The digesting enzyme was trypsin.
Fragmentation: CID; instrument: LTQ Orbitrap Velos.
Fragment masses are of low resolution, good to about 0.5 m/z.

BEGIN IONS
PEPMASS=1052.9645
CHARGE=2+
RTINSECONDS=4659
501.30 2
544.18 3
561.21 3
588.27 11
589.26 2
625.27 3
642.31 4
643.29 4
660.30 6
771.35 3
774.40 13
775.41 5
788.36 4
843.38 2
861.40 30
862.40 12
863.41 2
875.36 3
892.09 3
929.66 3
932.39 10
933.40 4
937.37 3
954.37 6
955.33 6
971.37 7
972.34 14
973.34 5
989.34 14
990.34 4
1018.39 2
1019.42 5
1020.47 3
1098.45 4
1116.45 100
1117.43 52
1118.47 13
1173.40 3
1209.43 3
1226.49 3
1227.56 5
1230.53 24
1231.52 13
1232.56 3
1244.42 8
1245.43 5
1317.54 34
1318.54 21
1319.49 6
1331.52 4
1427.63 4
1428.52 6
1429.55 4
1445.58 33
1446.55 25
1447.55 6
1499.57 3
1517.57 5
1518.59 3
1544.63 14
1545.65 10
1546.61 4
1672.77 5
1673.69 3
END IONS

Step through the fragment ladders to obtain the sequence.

Precursor: m/z 1052.9645; charge: 2+; neutral mass: 2103.914 Da.

Reading the y ions from the C-terminus, with water plus a proton (19.018) as the start:
y? 501.30: +482.28 = an unresolved gap
y? 588.27: +86.97 = S
y? 774.40: +186.13 = W
y? 861.40: +87.00 = S
y? 932.39: +70.99 = A
y? 1019.42: +87.03 = S
y? 1116.45: +97.03 = P
y? 1230.53: +114.08 = N
y? 1317.54: +87.01 = S
y? 1445.58: +128.04 = K/Q
y? 1544.63: +99.05 = V
y? 1672.77: +128.14 = K/Q
From the last y ion to the intact peptide (MH+): 432.15 = an unresolved gap

For the b series, read from the N-terminus and start from a proton (1.007):
b? 561.21: +560.20 = an unresolved gap
b? 660.30: +99.09 = V
b? 788.36: +128.06 = K/Q
b? 875.36: +87.00 = S
b? 989.34: +113.98 = N
b? 1173.40: +184.06 = a gap that may be A + L/I, or P + S (this step gives no order)
b? 1244.42: +71.02 = A
b? 1331.52: +87.10 = S
b? 1517.57: +186.05 = W

That gives [gap 432.15](K/Q)V(K/Q)SNPSASWS[gap 482.28]; these steps do not settle the rest.

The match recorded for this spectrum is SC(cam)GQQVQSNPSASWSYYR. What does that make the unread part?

SC(cam)GQ weighs 432.143, for the gap of 432.15.
YYR weighs 482.228, for the gap of 482.28.
Whole peptide: calculated 2103.907 Da, measured 2103.914.

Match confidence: 99%
Fragment ions:
* 501.30 = y3
* 544.18 = b5-NH3
* 561.21 = b5
* 588.27 = y4
* 589.26 = y4 M+1
* 642.31 = b6-H2O
* 643.29 = b6-NH3
* 660.30 = b6
* 771.35 = b7-NH3
* 774.40 = y5
* 775.41 = y5 M+1
* 788.36 = b7
* 843.38 = y6-H2O
* 861.40 = y6
* 862.40 = y6 M+1
* 875.36 = b8
* 932.39 = y7
* 933.40 = y7 M+1
* 971.37 = b9-H2O
* 972.34 = b9-NH3
* 973.34 = b9-NH3 M+1
* 989.34 = b9
* 990.34 = b9 M+1
* 1019.42 = y8
* 1020.47 = y8 M+1
* 1098.45 = y9-H2O
* 1116.45 = y9
* 1117.43 = y9 M+1
* 1173.40 = b11
* 1226.49 = b12-H2O
* 1227.56 = b12-NH3
* 1230.53 = y10
* 1231.52 = y10 M+1
* 1244.42 = b12
* 1245.43 = b12 M+1
* 1317.54 = y11
* 1318.54 = y11 M+1
* 1331.52 = b13
* 1427.63 = y12-H2O
* 1428.52 = y12-NH3
* 1429.55 = y12-NH3 M+1
* 1445.58 = y12
* 1446.55 = y12 M+1
* 1499.57 = b14-H2O
* 1517.57 = b14
* 1518.59 = b14 M+1
* 1544.63 = y13
* 1545.65 = y13 M+1
* 1672.77 = y14
* 1673.69 = y14 M+1